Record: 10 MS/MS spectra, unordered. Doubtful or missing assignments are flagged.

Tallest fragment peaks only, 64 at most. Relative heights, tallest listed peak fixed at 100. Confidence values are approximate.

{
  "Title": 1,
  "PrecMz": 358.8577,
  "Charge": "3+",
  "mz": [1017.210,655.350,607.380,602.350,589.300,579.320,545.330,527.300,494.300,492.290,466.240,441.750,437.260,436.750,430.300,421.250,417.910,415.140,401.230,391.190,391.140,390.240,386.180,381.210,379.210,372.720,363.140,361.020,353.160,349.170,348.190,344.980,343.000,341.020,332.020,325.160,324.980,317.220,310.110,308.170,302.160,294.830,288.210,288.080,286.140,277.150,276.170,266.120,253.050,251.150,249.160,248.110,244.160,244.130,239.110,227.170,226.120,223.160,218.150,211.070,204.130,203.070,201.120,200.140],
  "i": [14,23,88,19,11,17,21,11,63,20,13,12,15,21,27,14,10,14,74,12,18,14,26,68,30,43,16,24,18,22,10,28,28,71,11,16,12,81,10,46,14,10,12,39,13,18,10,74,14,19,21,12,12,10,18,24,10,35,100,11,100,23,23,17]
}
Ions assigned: [(200.140, "y2-18"), (201.120, "y2-17"), (203.070, "b2"), (218.150, "y2"), (308.170, "int. GHI"), (348.190, "int. LYA"), (372.720, "y6(2+)"), (379.210, "int. AGHI"), (381.210, "y3"), (390.240, "int. ILY"), (401.230, "y7(2+)"), (436.750, "y8(2+)"), (494.300, "y4"), (607.380, "y5")]
Putative peptide: DSAGHILYAK, 99%
Modifications: none
Precursor error: +0.7 ppm
Explained intensity: 36%
Bond coverage: 7 of 9
Specificity: one end was not made by the enzyme

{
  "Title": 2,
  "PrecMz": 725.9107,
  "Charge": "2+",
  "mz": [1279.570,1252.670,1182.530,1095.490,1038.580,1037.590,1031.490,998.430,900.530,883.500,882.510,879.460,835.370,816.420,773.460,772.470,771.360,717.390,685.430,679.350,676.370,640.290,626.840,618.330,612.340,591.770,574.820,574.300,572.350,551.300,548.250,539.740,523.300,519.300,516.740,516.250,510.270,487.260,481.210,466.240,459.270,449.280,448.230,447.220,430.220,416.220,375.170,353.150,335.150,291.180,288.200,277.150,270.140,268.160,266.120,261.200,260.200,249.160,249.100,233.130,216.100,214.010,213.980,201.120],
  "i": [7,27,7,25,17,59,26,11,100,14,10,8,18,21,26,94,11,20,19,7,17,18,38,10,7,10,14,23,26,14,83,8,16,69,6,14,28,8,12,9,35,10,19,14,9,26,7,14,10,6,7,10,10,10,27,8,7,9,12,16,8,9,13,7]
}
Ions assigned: [(288.200, "y2"), (459.270, "y4"), (466.240, "int. HQSL"), (519.300, "y9(2+)"), (523.300, "a5"), (551.300, "b5"), (572.350, "y5"), (574.820, "y10-17(2+)"), (618.330, "y11-17(2+)"), (626.840, "y11(2+)"), (676.370, "y12(2+)"), (679.350, "b6"), (685.430, "y6"), (717.390, "parent-17(2+)"), (772.470, "y7"), (879.460, "b8"), (882.510, "y8-18"), (883.500, "y8-17"), (900.530, "y8"), (1037.590, "y9"), (1252.670, "y11")]
Putative peptide: VVSQHQSLLGNIR, 99%
Modifications: none
Precursor error: +1.1 ppm
Explained intensity: 49%
Bond coverage: 9 of 12
Specificity: one end was not made by the enzyme

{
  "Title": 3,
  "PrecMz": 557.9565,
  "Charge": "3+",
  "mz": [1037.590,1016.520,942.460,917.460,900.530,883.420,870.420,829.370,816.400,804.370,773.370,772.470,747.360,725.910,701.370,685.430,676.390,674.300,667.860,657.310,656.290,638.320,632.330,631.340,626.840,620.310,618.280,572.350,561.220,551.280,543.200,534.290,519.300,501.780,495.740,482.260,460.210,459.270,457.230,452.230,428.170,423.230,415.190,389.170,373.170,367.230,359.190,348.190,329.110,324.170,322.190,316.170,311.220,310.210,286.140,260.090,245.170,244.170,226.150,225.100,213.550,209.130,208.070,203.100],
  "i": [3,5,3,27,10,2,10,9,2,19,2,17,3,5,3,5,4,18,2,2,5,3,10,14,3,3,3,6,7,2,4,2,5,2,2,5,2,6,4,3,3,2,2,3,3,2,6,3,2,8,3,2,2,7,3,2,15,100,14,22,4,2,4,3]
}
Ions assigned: [(316.170, "y6(2+)"), (348.190, "y3"), (415.190, "b8(2+)"), (534.290, "y5"), (618.280, "b6"), (631.340, "y6"), (829.370, "b8"), (942.460, "b9")]
Putative peptide: SGTKEDPNLVPSVSNK, 65%; something else, 35%

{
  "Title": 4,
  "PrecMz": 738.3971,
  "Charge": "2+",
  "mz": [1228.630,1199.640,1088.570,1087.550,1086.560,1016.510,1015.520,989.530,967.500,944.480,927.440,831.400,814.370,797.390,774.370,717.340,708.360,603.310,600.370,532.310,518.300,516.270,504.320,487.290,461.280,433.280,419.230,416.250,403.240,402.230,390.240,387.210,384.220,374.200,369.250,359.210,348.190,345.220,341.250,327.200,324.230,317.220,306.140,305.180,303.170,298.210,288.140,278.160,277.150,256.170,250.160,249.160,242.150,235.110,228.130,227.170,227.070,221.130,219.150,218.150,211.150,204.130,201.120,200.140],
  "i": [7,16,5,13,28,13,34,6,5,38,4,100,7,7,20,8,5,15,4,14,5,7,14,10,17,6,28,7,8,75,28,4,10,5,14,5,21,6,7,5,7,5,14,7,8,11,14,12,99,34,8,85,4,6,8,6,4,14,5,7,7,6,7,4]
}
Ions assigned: [(200.140, "y2-18"), (201.120, "y2-17"), (218.150, "y2"), (242.150, "int. ALG"), (249.160, "a2"), (277.150, "b2"), (298.210, "int. LLA"), (305.180, "y3"), (369.250, "int. LLAA"), (384.220, "y4-18"), (390.240, "b3"), (402.230, "y4"), (433.280, "a4"), (461.280, "b4"), (504.320, "a5"), (516.270, "y5"), (532.310, "b5"), (603.310, "y6"), (717.340, "y7"), (774.370, "y8"), (814.370, "y9-17"), (831.400, "y9"), (927.440, "y10-17"), (944.480, "y10"), (1015.520, "y11"), (1086.560, "y12"), (1199.640, "y13")]
Putative peptide: YLLAALGGNSNPSAK, 99%
Modifications: none
Precursor error: +1.1 ppm
Explained intensity: 67%
Bond coverage: 12 of 14
Specificity: one end was not made by the enzyme

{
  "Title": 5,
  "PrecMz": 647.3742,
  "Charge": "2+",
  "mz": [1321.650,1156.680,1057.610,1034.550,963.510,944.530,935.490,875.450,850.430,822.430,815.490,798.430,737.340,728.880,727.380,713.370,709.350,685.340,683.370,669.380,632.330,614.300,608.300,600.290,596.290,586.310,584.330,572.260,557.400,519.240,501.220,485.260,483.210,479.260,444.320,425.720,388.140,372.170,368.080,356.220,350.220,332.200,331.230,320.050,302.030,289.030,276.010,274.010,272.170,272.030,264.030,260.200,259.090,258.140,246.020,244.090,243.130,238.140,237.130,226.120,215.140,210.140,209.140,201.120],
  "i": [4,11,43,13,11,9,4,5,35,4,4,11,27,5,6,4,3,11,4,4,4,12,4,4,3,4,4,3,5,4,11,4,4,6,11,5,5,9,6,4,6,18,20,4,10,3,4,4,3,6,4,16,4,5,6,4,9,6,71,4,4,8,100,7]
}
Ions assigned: [(209.140, "a2"), (237.130, "b2"), (259.090, "int. EE"), (260.200, "y2"), (331.230, "y3"), (350.220, "b3"), (356.220, "int. ELL"), (425.720, "b7(2+)"), (444.320, "y4"), (479.260, "b4"), (485.260, "int. EELL"), (501.220, "int. LEEE"), (557.400, "y5"), (608.300, "b5"), (709.350, "a6"), (737.340, "b6"), (815.490, "y7"), (822.430, "a7"), (850.430, "b7"), (944.530, "y8"), (963.510, "b8"), (1034.550, "b9"), (1057.610, "y9"), (1156.680, "y10")]
Putative peptide: HVLEEELLALK, 99%
Modifications: none
Precursor error: -0.1 ppm
Explained intensity: 65%
Bond coverage: 9 of 10
Specificity: one end was not made by the enzyme

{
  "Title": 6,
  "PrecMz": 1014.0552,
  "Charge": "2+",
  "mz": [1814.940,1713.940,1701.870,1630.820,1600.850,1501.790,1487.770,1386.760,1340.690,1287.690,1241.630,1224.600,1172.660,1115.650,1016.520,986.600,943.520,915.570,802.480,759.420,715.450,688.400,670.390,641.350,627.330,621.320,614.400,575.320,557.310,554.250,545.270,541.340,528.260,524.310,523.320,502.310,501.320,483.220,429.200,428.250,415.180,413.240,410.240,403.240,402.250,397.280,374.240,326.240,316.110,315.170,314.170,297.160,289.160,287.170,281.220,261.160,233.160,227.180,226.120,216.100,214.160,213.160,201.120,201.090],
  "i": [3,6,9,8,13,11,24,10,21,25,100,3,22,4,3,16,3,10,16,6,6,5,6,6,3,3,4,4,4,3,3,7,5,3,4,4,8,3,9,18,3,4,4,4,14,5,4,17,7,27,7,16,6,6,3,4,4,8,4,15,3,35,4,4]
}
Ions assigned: [(213.160, "b2"), (289.160, "y2"), (314.170, "int. IAE"), (326.240, "b3"), (397.280, "b4"), (402.250, "y3"), (415.180, "int. AEDV"), (429.200, "int. IAED"), (501.320, "y4"), (614.400, "y5"), (641.350, "b6"), (715.450, "y6"), (802.480, "y7"), (915.570, "y8"), (986.600, "y9"), (1115.650, "y10"), (1172.660, "y11"), (1287.690, "y12"), (1386.760, "y13"), (1501.790, "y14"), (1630.820, "y15"), (1701.870, "y16"), (1814.940, "y17")]
Putative peptide: VIIAEDVDGEALSTLVLNR, 99%
Modifications: none
Precursor error: +0.6 ppm
Explained intensity: 41%
Bond coverage: 16 of 18
Specificity: one end was not made by the enzyme

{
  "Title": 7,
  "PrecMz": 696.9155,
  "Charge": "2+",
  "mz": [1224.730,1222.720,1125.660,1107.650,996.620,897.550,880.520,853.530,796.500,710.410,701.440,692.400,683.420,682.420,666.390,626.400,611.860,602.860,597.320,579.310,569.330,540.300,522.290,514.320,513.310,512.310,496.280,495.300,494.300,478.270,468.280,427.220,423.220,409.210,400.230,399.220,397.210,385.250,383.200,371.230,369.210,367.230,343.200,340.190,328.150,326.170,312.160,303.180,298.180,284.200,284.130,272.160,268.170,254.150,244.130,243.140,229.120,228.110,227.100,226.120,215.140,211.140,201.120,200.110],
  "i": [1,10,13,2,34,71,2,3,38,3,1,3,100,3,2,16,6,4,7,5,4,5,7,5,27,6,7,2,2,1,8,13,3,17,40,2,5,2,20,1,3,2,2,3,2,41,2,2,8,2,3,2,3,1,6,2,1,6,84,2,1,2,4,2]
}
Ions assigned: [(215.140, "int. TL"), (226.120, "int. PGA"), (229.120, "int. EV"), (254.150, "int. TLG-18"), (268.170, "b3"), (272.160, "int. TLG"), (303.180, "y3"), (326.170, "int. PEV"), (371.230, "int. VTLG"), (383.200, "y4-17"), (397.210, "b4"), (400.230, "y4"), (427.220, "int. PEVT"), (468.280, "a5"), (478.270, "b5-18"), (496.280, "b5"), (513.310, "y5"), (540.300, "int. PEVTL"), (569.330, "a6"), (579.310, "b6-18"), (597.320, "b6"), (602.860, "y12-18(2+)"), (611.860, "y12(2+)"), (626.400, "y6"), (666.390, "y7-17"), (683.420, "y7"), (692.400, "b7-18"), (710.410, "b7"), (796.500, "y8"), (880.520, "b9"), (897.550, "y9"), (996.620, "y10"), (1107.650, "y11-18"), (1125.660, "y11"), (1222.720, "y12")]
Putative peptide: GLPEVTLGILPGAR, 99%
Modifications: none
Precursor error: +2.0 ppm
Explained intensity: 73%
Bond coverage: 10 of 13
Specificity: one end was not made by the enzyme

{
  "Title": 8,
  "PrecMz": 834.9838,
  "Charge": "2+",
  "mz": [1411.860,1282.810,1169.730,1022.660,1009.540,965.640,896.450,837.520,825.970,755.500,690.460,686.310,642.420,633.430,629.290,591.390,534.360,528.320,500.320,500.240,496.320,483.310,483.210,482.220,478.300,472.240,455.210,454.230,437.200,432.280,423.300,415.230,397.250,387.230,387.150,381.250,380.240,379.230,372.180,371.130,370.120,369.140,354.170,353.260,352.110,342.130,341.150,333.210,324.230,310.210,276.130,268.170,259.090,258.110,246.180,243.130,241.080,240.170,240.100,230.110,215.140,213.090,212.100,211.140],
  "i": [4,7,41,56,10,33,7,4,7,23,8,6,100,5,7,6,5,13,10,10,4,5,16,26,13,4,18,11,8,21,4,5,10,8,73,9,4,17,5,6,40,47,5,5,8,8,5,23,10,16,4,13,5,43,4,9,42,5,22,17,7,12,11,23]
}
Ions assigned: [(230.110, "a2"), (240.100, "b2-18"), (241.080, "b2-17"), (246.180, "y2"), (258.110, "b2"), (259.090, "int. EE"), (310.210, "int. PIV"), (324.230, "int. PIL"), (333.210, "y3"), (369.140, "b3-18"), (370.120, "b3-17"), (381.250, "int. GPIL"), (387.150, "b3"), (432.280, "y4"), (472.240, "a4"), (482.220, "b4-18"), (483.210, "b4-17"), (500.240, "b4"), (629.290, "b5-18"), (633.430, "int. PILPIV"), (642.420, "y6"), (686.310, "b6-18"), (755.500, "y7"), (825.970, "parent-18(2+)"), (896.450, "b8-18"), (965.640, "y9"), (1009.540, "b9-18"), (1022.660, "y10"), (1169.730, "y11"), (1282.810, "y12"), (1411.860, "y13")]
Putative peptide: QEEIFGPILPIVSVK, 99%
Modifications: none
Precursor error: +1.9 ppm
Explained intensity: 72%
Bond coverage: 10 of 14
Specificity: one end was not made by the enzyme

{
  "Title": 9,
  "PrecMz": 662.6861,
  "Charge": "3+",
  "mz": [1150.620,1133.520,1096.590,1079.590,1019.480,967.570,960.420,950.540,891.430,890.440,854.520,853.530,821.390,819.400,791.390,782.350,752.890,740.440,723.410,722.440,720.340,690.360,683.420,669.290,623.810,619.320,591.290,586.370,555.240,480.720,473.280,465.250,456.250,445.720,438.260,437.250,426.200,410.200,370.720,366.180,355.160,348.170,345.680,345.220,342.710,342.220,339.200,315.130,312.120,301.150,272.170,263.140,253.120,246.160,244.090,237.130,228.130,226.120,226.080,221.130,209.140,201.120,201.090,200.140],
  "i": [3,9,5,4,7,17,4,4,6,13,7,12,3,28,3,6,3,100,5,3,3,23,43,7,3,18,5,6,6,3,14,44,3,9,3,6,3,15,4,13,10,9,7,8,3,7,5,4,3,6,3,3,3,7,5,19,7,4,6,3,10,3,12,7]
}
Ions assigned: [(209.140, "a2"), (226.120, "int. PGA"), (237.130, "b2"), (246.160, "y2"), (315.130, "int. AEN"), (339.200, "int. PLQ"), (342.220, "y6(2+)"), (345.220, "y3"), (345.680, "b7(2+)"), (348.170, "b3-18"), (355.160, "int. PGAE"), (366.180, "b3"), (370.720, "y7(2+)"), (410.200, "b8(2+)"), (426.200, "int. PGAEA"), (437.250, "a4"), (445.720, "b9(2+)"), (456.250, "y4-17"), (465.250, "b4"), (473.280, "y4"), (555.240, "int. PGAEAE"), (586.370, "y5"), (619.320, "b6"), (623.810, "b12(2+)"), (683.420, "y6"), (690.360, "b7"), (723.410, "y7-17"), (740.440, "y7"), (752.890, "y15-17(2+)"), (819.400, "b8"), (853.530, "y8"), (890.440, "b9"), (950.540, "y9-17"), (967.570, "y9"), (1019.480, "b10"), (1079.590, "y10-17"), (1096.590, "y10"), (1133.520, "b11"), (1150.620, "y11-17")]
Putative peptide: HVEVPGAEAENLGPLQVAR, 99%
Modifications: none
Precursor error: +1.7 ppm
Explained intensity: 82%
Bond coverage: 15 of 18
Specificity: one end was not made by the enzyme

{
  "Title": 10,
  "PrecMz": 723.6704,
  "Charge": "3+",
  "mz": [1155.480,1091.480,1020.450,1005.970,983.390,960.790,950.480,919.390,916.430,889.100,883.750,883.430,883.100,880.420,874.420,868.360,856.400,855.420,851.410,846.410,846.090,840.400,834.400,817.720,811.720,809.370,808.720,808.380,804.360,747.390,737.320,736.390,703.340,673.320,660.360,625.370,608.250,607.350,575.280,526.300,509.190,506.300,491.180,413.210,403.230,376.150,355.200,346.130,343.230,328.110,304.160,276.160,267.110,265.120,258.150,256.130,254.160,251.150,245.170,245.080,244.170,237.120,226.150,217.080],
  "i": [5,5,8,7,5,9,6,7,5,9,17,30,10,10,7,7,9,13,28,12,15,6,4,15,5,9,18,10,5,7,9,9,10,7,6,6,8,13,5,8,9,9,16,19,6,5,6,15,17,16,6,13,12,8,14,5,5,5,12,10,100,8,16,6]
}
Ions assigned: [(256.130, "b3"), (304.160, "y2"), (355.200, "b4"), (575.280, "b6"), (673.320, "y6-64"), (703.340, "b7"), (737.320, "y6"), (804.360, "y7-64"), (868.360, "y7"), (883.430, "b9-18"), (919.390, "y8-64"), (983.390, "y8"), (1091.480, "y10-64"), (1155.480, "y10")]
Putative peptide: PSAVGYQPTLATDMGTM(+15.99)QER, 85%; PSAVGYQPTLATDM(+15.99)GTMQER, 5%
Modifications: oxidation on M17
Precursor error: +0.7 ppm
Explained intensity: 15%
Bond coverage: 9 of 19
Specificity: one end was not made by the enzyme

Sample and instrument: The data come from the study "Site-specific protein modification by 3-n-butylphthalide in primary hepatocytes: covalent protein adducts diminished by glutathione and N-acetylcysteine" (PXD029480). Derived from Rattus norvegicus. Enzymatic digestion was performed using trypsin. Instrument of acquisition: Q Exactive HF-X.